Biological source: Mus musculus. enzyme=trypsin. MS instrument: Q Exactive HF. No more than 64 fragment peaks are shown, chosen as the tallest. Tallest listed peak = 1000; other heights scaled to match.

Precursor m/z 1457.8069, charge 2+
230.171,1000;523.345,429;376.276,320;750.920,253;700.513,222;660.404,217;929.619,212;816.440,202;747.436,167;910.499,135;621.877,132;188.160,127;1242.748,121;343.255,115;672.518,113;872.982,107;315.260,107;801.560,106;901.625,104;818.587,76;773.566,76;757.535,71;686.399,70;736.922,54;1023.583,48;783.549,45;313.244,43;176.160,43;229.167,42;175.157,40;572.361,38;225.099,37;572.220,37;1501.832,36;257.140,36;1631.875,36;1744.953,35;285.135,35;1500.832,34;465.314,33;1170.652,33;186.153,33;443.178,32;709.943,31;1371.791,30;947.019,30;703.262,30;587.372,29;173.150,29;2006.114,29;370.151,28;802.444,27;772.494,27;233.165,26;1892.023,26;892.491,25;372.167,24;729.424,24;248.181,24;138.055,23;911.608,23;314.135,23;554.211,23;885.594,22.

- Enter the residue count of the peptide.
  A total of 18 residues.

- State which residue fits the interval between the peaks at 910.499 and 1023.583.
  With a residue mass of 113.084, leucine or isoleucine (L/I) matches the gap of 113.084.

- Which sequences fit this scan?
  [TMT6plex]-LK[TMT6plex]TQPTDEEMLFIYSHFK[TMT6plex] - confident

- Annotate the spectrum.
  376.276  y1
523.345  y2
660.404  y3
747.436  y4
910.499  y5
1023.583  y6
1170.652  y7
343.255  b1
700.513  b2
801.560  b3
929.619  b4
1242.748  b7
1371.791  b8
1500.832  b9
750.920  b9++
1631.875  b10
816.440  b10++
1744.953  b11
872.982  b11++
1892.023  b12
729.424  y4-H2O
892.491  y5-H2O
783.549  b3-H2O
911.608  b4-H2O
315.260  a1
672.518  a2
773.566  a3
901.625  a4
225.099  internal SH
257.140  internal HF-CO
285.135  internal HF
314.135  internal PTD
372.167  internal SHF
443.178  internal PTDE
572.220  internal PTDEE
587.372  internal K[TMT6plex]TQ
703.262  internal PTDEEM
230.171  whole tag
1501.832  b9 M+1

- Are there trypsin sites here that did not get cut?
  It contains 1, located after K2.

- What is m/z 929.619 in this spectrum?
  mz=929.619; ion=b4; description=the first 4 residues (LKTQ), charge 1+

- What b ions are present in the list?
  b1, b2, b3, b4, b7, b8, b9, b10, b11 and b12.

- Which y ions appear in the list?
  y1, y2, y3, y4, y5, y6 and y7.